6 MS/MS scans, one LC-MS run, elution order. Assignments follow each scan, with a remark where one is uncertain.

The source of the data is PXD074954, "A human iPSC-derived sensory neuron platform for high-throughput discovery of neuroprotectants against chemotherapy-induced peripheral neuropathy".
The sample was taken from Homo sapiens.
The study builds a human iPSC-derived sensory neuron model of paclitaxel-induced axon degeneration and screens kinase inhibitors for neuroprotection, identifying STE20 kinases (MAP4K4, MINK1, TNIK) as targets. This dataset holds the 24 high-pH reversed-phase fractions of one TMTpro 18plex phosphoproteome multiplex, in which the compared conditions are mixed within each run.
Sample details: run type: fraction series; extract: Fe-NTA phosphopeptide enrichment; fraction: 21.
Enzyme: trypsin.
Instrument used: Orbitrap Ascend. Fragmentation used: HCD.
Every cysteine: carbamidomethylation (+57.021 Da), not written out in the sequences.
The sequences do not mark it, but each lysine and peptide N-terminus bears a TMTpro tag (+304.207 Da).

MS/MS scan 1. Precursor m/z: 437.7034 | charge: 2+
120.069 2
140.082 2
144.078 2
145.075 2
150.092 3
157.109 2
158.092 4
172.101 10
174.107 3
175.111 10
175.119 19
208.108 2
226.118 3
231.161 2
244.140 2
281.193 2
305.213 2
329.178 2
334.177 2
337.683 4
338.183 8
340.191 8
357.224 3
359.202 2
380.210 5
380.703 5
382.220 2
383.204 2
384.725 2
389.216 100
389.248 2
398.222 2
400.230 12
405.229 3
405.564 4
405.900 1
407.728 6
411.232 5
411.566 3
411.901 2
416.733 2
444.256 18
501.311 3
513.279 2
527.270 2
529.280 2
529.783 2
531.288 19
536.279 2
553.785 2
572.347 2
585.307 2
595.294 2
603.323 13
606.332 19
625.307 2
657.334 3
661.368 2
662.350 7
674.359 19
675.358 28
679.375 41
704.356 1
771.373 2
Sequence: no reliable match

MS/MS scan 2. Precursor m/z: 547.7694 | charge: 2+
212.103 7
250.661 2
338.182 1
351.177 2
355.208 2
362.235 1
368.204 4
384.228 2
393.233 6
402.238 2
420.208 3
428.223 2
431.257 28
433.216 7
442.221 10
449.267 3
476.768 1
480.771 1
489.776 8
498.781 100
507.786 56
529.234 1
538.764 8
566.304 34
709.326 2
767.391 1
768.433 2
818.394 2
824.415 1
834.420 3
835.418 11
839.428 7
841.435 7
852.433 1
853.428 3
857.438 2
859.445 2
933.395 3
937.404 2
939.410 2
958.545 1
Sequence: not identified

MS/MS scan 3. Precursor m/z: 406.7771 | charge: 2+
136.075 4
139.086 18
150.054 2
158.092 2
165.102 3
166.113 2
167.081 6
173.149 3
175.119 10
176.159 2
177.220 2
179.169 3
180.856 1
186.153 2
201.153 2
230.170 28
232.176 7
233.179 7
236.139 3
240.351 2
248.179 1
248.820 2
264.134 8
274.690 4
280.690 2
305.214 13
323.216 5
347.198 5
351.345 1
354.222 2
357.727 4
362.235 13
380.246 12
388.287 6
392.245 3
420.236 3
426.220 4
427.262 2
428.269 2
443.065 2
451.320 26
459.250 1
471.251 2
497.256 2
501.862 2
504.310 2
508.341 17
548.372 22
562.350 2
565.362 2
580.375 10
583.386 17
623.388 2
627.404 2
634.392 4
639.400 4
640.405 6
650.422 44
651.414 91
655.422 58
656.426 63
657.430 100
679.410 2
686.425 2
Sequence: no reliable match

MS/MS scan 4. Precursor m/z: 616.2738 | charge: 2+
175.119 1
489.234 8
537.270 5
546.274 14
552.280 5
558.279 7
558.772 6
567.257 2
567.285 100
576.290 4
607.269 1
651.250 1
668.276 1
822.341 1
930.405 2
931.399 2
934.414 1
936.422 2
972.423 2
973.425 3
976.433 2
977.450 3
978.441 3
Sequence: no confident match

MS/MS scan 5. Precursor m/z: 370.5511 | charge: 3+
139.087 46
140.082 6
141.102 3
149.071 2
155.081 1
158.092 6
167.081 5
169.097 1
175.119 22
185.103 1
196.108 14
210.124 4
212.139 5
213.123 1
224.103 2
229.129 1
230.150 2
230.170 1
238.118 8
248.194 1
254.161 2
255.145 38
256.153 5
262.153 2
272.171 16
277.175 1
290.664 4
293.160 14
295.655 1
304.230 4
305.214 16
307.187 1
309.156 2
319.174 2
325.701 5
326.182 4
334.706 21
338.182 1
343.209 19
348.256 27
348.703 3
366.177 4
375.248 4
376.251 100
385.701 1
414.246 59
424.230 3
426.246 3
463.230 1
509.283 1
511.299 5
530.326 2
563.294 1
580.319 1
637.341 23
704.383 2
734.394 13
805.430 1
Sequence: GAPGPPGPR (0.60) or AGPGPPGPR (0.15) or none of these (0.25)
Two adjacent residues could be the other way round.
Ions assigned for the first candidate:
mz,ion
158.092,y1-NH3
175.119,y1
254.161,y2-H2O
255.145,y2-NH3
262.153,y5^2
272.171,y2
290.664,y6^2
305.214,tag ion
426.246,y4
530.326,b3
563.294,y6-NH3
580.319,y6

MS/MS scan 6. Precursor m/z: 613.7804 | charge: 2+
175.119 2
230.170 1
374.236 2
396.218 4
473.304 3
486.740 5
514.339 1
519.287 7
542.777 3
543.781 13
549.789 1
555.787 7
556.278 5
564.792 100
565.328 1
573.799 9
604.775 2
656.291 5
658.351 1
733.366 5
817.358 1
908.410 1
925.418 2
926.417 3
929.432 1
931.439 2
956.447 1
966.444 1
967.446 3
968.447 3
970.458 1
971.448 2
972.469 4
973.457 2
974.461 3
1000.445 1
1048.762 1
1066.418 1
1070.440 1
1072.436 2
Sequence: unassigned